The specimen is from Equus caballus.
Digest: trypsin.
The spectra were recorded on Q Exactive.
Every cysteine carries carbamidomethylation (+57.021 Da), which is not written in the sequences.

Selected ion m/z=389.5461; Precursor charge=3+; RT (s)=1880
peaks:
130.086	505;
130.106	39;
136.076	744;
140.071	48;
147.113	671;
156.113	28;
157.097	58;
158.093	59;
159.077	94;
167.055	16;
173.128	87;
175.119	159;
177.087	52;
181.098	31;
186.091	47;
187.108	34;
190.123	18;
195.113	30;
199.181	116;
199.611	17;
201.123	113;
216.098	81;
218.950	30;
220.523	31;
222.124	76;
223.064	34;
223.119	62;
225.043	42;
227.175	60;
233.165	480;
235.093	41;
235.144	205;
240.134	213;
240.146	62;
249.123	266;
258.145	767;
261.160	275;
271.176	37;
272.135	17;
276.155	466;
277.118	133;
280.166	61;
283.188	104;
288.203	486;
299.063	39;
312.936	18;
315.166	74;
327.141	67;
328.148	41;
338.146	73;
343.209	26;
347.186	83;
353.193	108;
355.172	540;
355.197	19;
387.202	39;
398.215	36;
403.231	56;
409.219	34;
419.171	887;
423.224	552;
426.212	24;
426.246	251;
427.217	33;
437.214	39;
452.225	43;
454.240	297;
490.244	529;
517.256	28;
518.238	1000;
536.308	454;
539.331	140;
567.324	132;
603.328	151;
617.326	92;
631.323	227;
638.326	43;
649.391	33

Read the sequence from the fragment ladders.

Precursor m/z 389.5461, charge 3+, neutral mass 1165.616 Da.

y series, read from the C-terminus, starting from water plus a proton (19.018):
y1 147.113: +128.095 = K
y2 276.155: +129.042 = E
y3 423.224: +147.069 = F
y4 536.308: +113.084 = L/I
y5 649.391: +113.083 = L/I
Whole peptide (MH+) minus the last y ion: 517.23 = a gap that this step does not resolve

b series, read from the N-terminus, starting from a proton (1.007):
b(n) 419.171: +418.164 = a gap that this step does not resolve
b(n) 518.238: +99.067 = V
b(n) 631.323: +113.085 = L/I

These steps get as far as (418.164 Da)VLLFEK, leaving the gaps open. Each L may be isoleucine.

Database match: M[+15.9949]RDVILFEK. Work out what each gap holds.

- M[+15.9949]RD: calculated 418.163, observed 418.164
Whole peptide: calculated 1165.617 Da, measured 1165.616.

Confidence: high, 99%
Interpreted peaks:
518.24 → b4+
419.17 → b3+
258.15 → y2-H2O+
147.11 → y1+
423.22 → y3+
355.17 → b3-CH4SO+
490.24 → a4+
130.09 → y1-NH3+
233.17 → int(LF-CO)
276.16 → y2+
536.31 → y4+
454.24 → b4-CH4SO+
261.16 → int(LF)
249.12 → int(FE-CO)
631.32 → b5+
603.33 → a5+
277.12 → int(FE)
567.32 → b5-CH4SO+
199.18 → int(IL-CO)
240.15 → b2-CH4SO+
227.18 → int(IL)
649.39 → y5+
272.14 → int(RD)